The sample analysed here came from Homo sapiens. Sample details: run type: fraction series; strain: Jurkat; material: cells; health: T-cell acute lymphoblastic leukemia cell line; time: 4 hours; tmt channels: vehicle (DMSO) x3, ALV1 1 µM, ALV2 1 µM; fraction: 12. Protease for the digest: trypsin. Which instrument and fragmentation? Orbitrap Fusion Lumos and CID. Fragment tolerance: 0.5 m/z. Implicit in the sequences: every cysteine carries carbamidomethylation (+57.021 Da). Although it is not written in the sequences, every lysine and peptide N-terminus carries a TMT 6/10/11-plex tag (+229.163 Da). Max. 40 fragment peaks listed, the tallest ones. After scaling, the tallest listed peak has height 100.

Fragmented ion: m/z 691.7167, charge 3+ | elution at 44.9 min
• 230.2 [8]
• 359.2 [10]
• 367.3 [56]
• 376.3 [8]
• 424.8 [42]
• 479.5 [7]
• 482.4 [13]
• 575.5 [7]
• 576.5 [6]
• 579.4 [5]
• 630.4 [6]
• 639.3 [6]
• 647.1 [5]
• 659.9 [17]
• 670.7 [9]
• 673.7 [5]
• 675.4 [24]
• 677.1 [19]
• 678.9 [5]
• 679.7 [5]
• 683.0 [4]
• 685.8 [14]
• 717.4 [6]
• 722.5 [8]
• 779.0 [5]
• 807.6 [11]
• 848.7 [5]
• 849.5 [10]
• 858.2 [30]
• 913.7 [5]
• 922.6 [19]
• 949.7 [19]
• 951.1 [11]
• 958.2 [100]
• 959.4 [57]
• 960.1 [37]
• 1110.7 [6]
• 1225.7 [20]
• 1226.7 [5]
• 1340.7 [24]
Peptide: ETGLSYTEDDKK (0.99)
Modifications: only the fixed ones
Chemical formula: C82[13C]12H152N17[15N]3O31
Precursor error: +1.8 ppm
Matched intensity: 41%
Cleavages seen: 9 of 11
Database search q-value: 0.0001
Protein: Origin recognition complex subunit 1 (ORC1, Q13415)
Position in protein: 298-309
Protein's organism: Homo sapiens
Residues the ladder does not order: Y6-E8
Peak annotations: 367.3 = y2^2 | 424.8 = y3^2 | 858.2 = y11^2 | 1340.7 = b10 | 1225.7 = b9 | 685.8 = parent-18^3 | 807.6 = y10^2 | 359.2 = b1 | 670.7 = b10^2 or y7-17^2 | 376.3 = y1 | 722.5 = y8^2 | 630.4 = b4 | 1110.7 = b8 | 717.4 = b5 | 848.7 = y3 | 779.0 = y9^2 | 1226.7 = b9 13C | 678.9 = y7^2